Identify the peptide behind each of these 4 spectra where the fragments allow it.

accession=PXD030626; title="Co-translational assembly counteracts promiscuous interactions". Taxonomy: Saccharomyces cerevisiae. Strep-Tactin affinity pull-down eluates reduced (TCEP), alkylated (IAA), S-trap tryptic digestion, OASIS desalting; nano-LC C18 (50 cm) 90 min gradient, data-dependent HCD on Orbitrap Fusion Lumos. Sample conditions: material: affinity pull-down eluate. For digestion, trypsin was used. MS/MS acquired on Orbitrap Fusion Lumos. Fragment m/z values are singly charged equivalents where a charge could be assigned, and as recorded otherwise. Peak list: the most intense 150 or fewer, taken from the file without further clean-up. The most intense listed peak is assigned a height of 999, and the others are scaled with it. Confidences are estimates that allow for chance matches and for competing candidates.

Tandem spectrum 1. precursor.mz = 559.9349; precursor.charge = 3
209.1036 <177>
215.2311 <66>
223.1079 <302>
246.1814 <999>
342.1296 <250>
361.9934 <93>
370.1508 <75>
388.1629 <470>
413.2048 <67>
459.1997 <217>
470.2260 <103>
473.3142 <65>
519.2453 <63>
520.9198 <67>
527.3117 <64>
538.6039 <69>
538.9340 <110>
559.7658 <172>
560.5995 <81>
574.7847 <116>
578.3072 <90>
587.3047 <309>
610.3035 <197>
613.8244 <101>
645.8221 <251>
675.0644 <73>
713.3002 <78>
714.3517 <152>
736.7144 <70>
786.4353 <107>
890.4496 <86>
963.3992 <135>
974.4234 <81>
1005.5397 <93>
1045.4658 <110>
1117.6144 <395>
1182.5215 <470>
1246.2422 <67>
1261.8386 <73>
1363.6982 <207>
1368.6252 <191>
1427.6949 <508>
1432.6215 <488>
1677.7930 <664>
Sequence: SYHAASQM[Oxidation]AKPEDVK
Est. probability: 99%
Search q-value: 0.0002
Labelled peaks:
mz,ion
209.1036,int(HA)
223.1079,a2
246.1814,y2
342.1296,int(PED)
370.1508,b3-H2O
388.1629,b3
459.1997,b4
470.2260,int(KPED)
538.6039,prec-CH4SO+++
538.9340,prec-CH4SO+++ M+1
574.7847,y10++
578.3072,y11-CH4SO++
587.3047,y5
610.3035,y11++
613.8244,y12-CH4SO++
645.8221,y12++
714.3517,y13++
786.4353,y7
963.3992,b9
1363.6982,y13-CH4SO
1368.6252,b13-CH4SO
1427.6949,y13
1432.6215,b13
1677.7930,prec

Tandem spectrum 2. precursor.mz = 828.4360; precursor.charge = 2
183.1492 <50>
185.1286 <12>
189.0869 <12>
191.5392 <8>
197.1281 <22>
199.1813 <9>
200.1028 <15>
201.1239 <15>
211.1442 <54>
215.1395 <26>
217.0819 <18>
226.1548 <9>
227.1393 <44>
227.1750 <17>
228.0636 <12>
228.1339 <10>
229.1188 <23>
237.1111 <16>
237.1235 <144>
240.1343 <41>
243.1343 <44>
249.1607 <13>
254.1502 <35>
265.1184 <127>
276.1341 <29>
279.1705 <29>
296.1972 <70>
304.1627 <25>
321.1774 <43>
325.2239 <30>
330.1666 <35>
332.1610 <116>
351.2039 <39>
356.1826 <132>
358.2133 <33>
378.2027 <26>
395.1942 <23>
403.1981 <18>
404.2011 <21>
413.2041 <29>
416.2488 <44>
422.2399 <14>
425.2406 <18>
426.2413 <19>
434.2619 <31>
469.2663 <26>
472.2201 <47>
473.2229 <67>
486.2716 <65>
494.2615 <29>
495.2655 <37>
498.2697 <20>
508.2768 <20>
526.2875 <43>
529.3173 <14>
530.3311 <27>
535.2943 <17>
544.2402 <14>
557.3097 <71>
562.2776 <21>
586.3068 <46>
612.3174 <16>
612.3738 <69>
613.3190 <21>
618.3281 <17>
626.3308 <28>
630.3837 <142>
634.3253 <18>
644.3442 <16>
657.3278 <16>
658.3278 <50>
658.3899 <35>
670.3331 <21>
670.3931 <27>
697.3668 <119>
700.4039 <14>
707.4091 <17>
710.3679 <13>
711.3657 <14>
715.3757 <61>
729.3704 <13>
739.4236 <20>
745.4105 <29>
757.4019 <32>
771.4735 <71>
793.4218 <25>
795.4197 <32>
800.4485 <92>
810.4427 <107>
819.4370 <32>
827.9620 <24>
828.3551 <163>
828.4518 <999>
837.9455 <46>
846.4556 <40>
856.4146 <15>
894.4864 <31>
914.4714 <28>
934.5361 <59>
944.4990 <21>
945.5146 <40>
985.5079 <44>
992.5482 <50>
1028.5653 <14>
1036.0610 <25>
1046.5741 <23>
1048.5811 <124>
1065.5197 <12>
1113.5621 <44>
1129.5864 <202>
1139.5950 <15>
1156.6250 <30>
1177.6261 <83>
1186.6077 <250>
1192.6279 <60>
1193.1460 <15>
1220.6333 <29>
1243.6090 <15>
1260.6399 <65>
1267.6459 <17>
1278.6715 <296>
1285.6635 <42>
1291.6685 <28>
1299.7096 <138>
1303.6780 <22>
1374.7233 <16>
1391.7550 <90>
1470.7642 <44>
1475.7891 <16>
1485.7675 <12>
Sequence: TYITENYLQLLER
Est. probability: 99%
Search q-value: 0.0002
Labelled peaks:
mz,ion
237.1235,a2
265.1184,b2
304.1627,y2
378.2027,b3
530.3311,y4
658.3899,y5
771.4735,y6
819.4370,prec-H2O++
934.5361,y7
1048.5811,y8
1177.6261,y9
1278.6715,y10
1374.7233,y11-NH3
1391.7550,y11

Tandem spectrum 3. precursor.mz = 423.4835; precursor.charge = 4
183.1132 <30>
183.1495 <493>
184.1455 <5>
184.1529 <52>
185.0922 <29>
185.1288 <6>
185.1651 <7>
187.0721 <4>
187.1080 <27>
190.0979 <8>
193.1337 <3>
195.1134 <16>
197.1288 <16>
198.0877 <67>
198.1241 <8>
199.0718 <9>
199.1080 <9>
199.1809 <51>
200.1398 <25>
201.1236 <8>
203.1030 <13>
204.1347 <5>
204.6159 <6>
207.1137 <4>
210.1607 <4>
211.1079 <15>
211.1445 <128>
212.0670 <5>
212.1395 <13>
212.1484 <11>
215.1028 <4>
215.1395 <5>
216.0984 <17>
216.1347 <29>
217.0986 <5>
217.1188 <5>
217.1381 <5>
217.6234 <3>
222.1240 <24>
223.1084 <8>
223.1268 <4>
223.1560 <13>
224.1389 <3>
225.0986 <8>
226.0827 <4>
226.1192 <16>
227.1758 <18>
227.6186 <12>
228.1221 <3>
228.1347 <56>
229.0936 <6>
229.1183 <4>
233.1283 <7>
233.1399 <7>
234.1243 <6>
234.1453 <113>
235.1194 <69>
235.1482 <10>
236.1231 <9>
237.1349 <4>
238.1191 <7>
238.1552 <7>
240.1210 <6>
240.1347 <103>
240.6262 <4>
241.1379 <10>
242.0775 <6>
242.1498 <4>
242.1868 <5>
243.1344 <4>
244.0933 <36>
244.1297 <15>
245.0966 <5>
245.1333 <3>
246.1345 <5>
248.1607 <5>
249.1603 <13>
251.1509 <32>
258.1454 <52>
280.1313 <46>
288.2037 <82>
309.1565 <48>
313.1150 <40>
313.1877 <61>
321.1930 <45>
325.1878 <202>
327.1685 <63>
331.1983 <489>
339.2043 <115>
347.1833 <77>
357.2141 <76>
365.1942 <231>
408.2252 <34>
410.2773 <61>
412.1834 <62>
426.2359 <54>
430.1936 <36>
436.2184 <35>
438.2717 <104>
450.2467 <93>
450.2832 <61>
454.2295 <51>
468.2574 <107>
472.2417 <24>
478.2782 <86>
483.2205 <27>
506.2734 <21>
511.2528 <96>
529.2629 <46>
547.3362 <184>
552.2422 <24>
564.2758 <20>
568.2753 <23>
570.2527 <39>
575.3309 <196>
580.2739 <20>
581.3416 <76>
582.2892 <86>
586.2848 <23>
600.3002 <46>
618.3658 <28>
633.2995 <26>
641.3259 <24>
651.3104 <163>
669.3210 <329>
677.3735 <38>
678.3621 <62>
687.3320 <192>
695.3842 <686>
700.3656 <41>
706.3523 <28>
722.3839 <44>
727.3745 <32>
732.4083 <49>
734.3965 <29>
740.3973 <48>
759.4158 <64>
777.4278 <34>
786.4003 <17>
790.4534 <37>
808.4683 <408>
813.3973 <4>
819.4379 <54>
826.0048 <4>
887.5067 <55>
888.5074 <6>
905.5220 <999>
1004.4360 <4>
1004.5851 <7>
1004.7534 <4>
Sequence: LASLMYILYFDLTK
Est. probability: 60%
Labelled peaks:
mz,ion
185.1288,b2
248.1607,y2
450.2467,y7++
786.4003,y6
887.5067,b8-H2O
888.5074,b8-H2O M+1
905.5220,b8

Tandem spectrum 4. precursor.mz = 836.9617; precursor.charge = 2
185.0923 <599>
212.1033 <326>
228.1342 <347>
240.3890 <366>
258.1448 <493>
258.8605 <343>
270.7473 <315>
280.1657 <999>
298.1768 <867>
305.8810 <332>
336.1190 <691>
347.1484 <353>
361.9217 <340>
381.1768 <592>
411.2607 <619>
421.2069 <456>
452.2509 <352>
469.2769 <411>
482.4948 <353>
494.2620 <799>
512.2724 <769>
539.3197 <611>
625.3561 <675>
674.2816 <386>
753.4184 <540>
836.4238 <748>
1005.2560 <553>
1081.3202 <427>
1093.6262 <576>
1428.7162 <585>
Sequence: VDPSIIGALNLYDGLI
Est. probability: 90%
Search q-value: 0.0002
Labelled peaks:
mz,ion
280.1657,int(PSI-H2O)
298.1768,int(PSI)
336.1190,int(YDG)
381.1768,b4-H2O
411.2607,int(PSII)
494.2620,b5-H2O
512.2724,b5
539.3197,int(PSIIGA)
625.3561,b6
753.4184,b8
1093.6262,b11